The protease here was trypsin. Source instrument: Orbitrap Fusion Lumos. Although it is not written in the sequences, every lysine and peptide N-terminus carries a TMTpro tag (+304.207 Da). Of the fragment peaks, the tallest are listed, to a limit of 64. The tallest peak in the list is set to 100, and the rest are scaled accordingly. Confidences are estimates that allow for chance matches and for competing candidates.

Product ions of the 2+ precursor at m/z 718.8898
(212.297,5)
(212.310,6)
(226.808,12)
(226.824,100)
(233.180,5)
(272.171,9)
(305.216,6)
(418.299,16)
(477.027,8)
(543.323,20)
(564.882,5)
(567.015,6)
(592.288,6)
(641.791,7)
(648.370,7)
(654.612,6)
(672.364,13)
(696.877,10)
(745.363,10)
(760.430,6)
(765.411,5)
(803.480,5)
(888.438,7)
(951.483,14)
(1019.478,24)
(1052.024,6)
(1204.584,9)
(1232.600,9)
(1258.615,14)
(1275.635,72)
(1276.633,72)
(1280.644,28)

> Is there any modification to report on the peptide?
No, none.

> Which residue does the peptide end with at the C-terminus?
The residue is arginine (R).

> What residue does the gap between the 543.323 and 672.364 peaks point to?
That is a gap of 129.041, so it matches glutamate (E) (residue mass 129.043).

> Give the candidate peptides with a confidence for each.
IMSEEGLTPR (confident, 99%)

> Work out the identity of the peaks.
* 272.17 = y2
* 305.22 = cleaved tag
* 418.30 = b1
* 543.32 = y5
* 672.36 = y6
* 765.41 = b4
* 888.44 = y8
* 951.48 = b6
* 1019.48 = y9

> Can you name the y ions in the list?
y2, y5, y6, y8 and y9.

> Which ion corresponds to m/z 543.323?
You are looking at y5 at m/z 543.323, which corresponds to the last 5 residues (GLTPR), charge 1+.

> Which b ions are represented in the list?
b1, b4 and b6.

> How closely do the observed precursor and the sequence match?
Theory gives m/z 718.8906; the error is then -1.0 ppm.